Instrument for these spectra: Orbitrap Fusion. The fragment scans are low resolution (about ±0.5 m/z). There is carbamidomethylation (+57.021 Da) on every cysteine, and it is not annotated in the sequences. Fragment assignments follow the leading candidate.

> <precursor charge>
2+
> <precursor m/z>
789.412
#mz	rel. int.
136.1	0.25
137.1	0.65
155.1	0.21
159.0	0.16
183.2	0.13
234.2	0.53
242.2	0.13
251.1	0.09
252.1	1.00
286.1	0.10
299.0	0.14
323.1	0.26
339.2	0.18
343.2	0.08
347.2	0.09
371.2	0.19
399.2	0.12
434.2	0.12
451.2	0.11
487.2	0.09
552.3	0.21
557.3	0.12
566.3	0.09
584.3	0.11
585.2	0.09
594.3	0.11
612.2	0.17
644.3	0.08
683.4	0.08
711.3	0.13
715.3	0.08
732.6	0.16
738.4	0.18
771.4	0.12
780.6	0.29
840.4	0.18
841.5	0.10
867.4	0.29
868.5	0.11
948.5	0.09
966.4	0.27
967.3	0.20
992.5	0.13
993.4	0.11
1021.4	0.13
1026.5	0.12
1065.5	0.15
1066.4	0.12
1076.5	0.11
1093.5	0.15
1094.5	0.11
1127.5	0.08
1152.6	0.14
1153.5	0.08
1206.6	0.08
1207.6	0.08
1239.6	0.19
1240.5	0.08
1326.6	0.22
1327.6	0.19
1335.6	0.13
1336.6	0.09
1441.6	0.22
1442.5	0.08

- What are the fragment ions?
  252.1 (y2 or b2); 137.1 (y1-H2O); 234.2 (y2-H2O or b2-H2O); 867.4 (y7); 780.6 (prec-H2O^2); 966.4 (y8); 323.1 (y3); 1326.6 (y12 or b12); 1441.6 (y13); 155.1 (y1); 552.3 (y5); 967.3 (y8 isotope); 1239.6 (y11); 840.4 (b8); 738.4 (y6); 339.2 (b3); 612.2 (b6); 159.0 (imm. W); 1065.5 (y9); 1152.6 (y10); 711.3 (b7); 1026.5 (b9); 1066.4 (y9 isotope); 434.2 (y4-NH3 or y7^2); 584.3 (a6); 451.2 (y4); 594.3 (b6-H2O); 868.5 (y7 isotope); 841.5 (b8 isotope); 1442.5 (y13 isotope); 1240.5 (y11 isotope); 1127.5 (b10); 1153.5 (y10 isotope); 683.4 (a7)

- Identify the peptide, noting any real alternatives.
  K[+8.0142]DSSSVVEWTQAPK[+8.0142], very strong

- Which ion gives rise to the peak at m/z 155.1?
  That's y1 at m/z 155.1, in other words the last residue (K), charge 1+.

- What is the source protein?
  TBC1 domain family member 15 (TBC1D15, Q8TC07), residues 68 to 81.

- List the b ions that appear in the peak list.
  b3, b6, b7, b8, b9 and b10.